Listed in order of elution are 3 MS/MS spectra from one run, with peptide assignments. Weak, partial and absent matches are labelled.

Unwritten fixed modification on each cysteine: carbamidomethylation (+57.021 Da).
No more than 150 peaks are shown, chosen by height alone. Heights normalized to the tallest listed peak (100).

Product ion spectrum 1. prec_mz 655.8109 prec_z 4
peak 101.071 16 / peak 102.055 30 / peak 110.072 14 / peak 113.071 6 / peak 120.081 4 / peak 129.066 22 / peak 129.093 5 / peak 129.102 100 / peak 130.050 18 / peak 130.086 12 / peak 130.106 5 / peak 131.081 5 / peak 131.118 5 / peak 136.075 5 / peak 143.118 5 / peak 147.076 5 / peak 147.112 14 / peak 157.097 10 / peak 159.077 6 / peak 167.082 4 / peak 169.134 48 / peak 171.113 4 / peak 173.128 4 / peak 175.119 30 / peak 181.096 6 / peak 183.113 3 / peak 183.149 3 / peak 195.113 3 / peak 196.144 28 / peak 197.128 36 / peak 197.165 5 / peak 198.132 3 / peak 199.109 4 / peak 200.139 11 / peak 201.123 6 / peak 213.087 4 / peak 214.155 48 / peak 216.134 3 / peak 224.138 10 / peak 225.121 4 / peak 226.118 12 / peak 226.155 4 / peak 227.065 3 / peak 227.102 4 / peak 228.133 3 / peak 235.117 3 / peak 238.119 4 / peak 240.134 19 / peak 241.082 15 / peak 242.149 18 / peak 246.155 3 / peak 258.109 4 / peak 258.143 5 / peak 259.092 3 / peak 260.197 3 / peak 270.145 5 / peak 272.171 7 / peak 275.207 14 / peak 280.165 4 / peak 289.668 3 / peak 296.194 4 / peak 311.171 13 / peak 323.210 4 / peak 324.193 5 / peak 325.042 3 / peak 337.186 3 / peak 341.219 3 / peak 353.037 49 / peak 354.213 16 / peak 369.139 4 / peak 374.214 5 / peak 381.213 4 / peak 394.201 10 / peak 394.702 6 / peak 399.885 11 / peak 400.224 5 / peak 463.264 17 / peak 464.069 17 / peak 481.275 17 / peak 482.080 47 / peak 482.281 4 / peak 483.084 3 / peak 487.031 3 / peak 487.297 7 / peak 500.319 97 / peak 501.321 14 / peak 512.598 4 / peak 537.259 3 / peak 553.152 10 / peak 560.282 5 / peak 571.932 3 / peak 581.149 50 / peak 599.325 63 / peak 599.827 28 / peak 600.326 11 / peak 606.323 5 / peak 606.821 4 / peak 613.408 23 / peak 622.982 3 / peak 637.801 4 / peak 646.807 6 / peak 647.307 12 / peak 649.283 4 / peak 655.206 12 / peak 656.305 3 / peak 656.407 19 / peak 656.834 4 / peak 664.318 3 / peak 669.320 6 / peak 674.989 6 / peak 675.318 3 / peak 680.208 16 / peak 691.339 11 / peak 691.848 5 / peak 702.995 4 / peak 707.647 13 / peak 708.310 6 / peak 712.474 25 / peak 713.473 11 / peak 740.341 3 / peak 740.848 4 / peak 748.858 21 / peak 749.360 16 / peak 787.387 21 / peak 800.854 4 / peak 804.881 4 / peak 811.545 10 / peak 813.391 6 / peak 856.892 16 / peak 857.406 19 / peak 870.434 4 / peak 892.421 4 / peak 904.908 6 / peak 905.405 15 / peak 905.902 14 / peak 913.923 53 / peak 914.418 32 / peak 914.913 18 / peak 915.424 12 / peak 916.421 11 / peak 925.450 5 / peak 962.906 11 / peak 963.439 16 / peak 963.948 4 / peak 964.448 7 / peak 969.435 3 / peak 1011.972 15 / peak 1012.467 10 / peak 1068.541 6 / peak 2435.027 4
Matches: {"QIVGTPVNSEDS(ph)DTRQTSHLQAR at M+1": "firm"}
Backbone bonds with an ion: 10 of 22; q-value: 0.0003; Protein's organism: Homo sapiens
Matched peaks: 101.07 [a1] | 102.06 [immonium E] | 110.07 [immonium H] | 175.12 [y1] | 214.16 [a2] | 224.14 [b2-H2O] | 225.12 [b2-NH3] | 240.13 [internal-VGT-H2O] | 242.15 [b2] | 246.16 [y2] | 258.14 [internal-VGT] | 311.17 [internal-PVN] | 323.21 [b3-H2O] | 324.19 [b3-NH3] | 341.22 [b3] | 374.21 [y3] | 381.21 [b4-NH3] | 399.89 [y10+++] | 481.28 [b5-H2O] | 482.28 [b5-H2O 13C] | 487.30 [y4] | 599.33 [y10++] | 599.83 [y10++ 13C] | 600.33 [y10++ 13C2] | 707.65 [y18+++] | 740.34 [y12++] | 740.85 [y12++ 13C] | 748.86 [y13-H3PO4++] | 749.36 [y13-H3PO4++ 13C] | 813.39 [y14-H3PO4++] | 856.89 [y15-H3PO4++] | 913.92 [y16-H3PO4++] | 914.42 [y16-H3PO4++ 13C] | 914.91 [y16-H3PO4++ 13C2] | 962.91 [y16++] | 1011.97 [y18-H3PO4++] | 1012.47 [y18-H3PO4++ 13C]

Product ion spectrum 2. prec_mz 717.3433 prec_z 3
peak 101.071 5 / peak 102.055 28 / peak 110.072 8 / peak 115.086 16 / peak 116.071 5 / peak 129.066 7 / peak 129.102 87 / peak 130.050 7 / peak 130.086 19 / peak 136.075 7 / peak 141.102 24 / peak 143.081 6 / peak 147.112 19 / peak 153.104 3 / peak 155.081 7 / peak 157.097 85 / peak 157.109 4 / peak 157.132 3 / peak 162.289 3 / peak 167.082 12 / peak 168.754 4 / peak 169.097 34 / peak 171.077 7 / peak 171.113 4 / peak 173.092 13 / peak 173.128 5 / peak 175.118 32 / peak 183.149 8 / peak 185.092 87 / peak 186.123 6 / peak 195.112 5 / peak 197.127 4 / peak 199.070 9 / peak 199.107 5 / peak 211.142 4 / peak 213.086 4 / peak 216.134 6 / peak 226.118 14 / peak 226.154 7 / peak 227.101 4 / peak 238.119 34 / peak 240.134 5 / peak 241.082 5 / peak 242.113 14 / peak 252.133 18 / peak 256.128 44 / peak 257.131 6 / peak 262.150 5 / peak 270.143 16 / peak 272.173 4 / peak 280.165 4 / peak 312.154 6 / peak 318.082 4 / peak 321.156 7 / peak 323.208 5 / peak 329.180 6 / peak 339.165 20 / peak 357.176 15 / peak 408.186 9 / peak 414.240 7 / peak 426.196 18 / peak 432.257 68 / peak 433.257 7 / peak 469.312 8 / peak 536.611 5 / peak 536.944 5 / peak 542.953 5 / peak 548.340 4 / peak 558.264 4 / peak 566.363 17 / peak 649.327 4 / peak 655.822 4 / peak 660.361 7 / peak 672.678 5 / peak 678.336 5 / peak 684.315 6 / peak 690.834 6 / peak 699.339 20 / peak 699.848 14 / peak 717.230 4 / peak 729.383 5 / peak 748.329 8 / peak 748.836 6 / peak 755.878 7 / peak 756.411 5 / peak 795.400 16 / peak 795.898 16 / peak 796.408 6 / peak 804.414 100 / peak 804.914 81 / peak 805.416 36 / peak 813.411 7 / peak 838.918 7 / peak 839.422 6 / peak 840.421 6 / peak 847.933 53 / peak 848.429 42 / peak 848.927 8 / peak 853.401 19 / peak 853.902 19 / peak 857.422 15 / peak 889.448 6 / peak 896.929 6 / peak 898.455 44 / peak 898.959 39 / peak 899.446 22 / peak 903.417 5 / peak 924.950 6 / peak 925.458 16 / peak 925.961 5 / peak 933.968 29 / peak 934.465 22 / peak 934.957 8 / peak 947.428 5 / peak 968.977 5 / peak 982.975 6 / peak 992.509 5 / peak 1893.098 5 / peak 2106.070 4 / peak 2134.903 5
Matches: {"SPATSPISSNSHRS(ph)LDGLSR at M+1": "fair", "SPATSPISS(ph)NSHRSLDGLSR at M+1": "speculative", "SPATSPISSNS(ph)HRSLDGLSR at M+1": "speculative", "SPATSPIS(ph)SNSHRSLDGLSR at M+1": "speculative"}
These differ only in where the modification sits.
Protein's organism: Homo sapiens
Matched peaks for the leading candidate: 110.07 [immonium H] | 141.10 [internal-PA-CO] | 155.08 [internal-AT-H2O] | 157.10 [a2] | 157.11 [y1-H2O] | 167.08 [b2-H2O] | 169.10 [internal-PA] | 171.11 [internal-GL] | 173.09 [internal-AT] | 175.12 [y1] | 183.15 [internal-PI-CO] | 185.09 [b2] | 211.14 [internal-PI] | 238.12 [b3-H2O] | 252.13 [internal-PAT-H2O] | 256.13 [b3] | 257.13 [b3 13C] | 262.15 [y2] | 270.14 [internal-PAT] | 329.18 [a4] | 339.17 [b4-H2O] | 357.18 [b4] | 414.24 [y4-H2O] | 426.20 [b5-H2O] | 432.26 [y4] | 433.26 [y4 13C] | 655.82 [y12-H3PO4++] | 660.36 [y6] | 699.34 [y13-H3PO4++] | 729.38 [y7-H3PO4] | 748.33 [y13++] | 748.84 [y13++ 13C] | 755.88 [y14-H3PO4++] | 804.41 [y15-H3PO4++] | 804.91 [y15-H3PO4++ 13C] | 805.42 [y15-H3PO4++ 13C2] | 838.92 [b17-H3PO4++] | 839.42 [b17-H3PO4++ 13C] | 847.93 [y16-H3PO4++] | 848.43 [y16-H3PO4++ 13C] | 848.93 [y16-H3PO4++ 13C2] | 853.40 [y15++] | 853.90 [y15++ 13C] | 896.93 [y16++] | 898.46 [y17-H3PO4++] | 898.96 [y17-H3PO4++ 13C] | 933.97 [y18-H3PO4++] | 934.47 [y18-H3PO4++ 13C] | 947.43 [y17++] | 982.98 [y18++]

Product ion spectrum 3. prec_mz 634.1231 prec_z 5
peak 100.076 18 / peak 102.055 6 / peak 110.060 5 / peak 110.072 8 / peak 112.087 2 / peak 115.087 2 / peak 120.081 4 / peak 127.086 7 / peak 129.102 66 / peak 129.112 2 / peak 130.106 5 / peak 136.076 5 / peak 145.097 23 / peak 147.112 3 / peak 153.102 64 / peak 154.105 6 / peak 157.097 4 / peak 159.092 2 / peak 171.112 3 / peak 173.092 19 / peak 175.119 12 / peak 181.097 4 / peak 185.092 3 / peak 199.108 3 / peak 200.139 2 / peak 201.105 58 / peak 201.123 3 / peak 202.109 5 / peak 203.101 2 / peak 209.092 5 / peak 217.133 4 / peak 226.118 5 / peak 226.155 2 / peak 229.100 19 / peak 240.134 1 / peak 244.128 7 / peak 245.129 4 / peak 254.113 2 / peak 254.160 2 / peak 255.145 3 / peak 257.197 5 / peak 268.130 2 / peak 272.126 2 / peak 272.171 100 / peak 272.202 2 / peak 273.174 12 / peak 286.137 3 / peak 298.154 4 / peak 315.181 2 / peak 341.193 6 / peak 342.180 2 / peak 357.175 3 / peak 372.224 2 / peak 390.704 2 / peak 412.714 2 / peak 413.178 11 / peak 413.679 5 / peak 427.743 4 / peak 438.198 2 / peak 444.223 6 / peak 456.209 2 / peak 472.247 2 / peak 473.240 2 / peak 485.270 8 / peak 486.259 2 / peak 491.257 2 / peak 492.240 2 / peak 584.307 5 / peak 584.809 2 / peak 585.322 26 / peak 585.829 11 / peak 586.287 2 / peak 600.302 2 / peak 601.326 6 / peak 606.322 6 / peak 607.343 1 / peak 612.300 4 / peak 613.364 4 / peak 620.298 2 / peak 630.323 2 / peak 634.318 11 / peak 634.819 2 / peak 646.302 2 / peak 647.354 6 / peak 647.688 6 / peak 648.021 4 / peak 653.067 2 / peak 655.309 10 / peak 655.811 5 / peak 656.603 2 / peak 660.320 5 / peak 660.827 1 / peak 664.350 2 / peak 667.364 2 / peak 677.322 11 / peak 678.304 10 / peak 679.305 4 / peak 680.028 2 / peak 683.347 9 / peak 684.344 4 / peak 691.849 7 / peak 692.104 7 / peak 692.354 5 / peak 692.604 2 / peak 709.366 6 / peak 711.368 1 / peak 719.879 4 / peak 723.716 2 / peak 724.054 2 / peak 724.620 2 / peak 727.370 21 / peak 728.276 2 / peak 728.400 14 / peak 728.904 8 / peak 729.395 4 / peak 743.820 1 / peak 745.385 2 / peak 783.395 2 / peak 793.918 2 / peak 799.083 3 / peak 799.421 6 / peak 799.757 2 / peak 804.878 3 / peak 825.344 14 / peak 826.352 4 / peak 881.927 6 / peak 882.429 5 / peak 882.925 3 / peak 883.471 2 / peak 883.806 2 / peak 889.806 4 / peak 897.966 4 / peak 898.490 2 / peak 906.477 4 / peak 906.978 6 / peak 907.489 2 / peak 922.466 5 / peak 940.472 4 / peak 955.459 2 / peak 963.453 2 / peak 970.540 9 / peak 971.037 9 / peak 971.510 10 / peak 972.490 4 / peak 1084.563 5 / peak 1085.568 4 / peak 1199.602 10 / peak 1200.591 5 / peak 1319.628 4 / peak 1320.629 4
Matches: {"ATPMPSRPSTTPFIDKKPTSAKPSSTT(ph)PR at M+2": "tentative", "ATPMPSRPSTTPFIDKKPTSAKPSS(ph)TTPR at M+2": "speculative", "ATPMPSRPSTTPFIDKKPTSAKPS(ph)STTPR at M+2": "speculative", "ATPMPSRPSTTPFIDKKPTSAKPSST(ph)TPR at M+2": "speculative"}
These differ only in where the modification sits.
Protein's organism: Homo sapiens
Matched peaks for the leading candidate: 112.09 [immonium R-NH3] | 120.08 [immonium F] | 129.11 [immonium R] | 145.10 [a2] | 173.09 [b2] | 175.12 [y1] | 254.11 [internal-PSS-H2O] | 254.16 [y2-H2O] | 255.15 [y2-NH3] | 268.13 [internal-PST-H2O] | 272.13 [internal-PSS] | 272.17 [y2] | 273.17 [y2 13C] | 286.14 [internal-PST] | 341.19 [internal-PSR] | 357.18 [internal-PTSA] | 372.22 [internal-DKK] | 413.18 [y7++] | 413.68 [y7++ 13C] | 473.24 [internal-PFID] | 485.27 [internal-PTSAK] | 606.32 [y12-H3PO4++] | 646.30 [y12-H2O++] | 655.31 [y12++] | 655.81 [y12++ 13C] | 727.37 [y7-H3PO4] | 825.34 [y7] | 826.35 [y7 13C] | 970.54 [y18-H3PO4++] | 971.04 [y18-H3PO4++ 13C]

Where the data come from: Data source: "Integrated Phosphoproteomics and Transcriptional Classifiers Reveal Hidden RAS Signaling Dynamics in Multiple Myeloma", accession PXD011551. Source species: Homo sapiens. Recorded for this sample: health: multiple myeloma; strain: AMO-1; extract: phosphopeptide enrichment (Fe3+-IMAC). Proteolysis was carried out with trypsin. Instrument = Q Exactive Plus; fragmentation = HCD.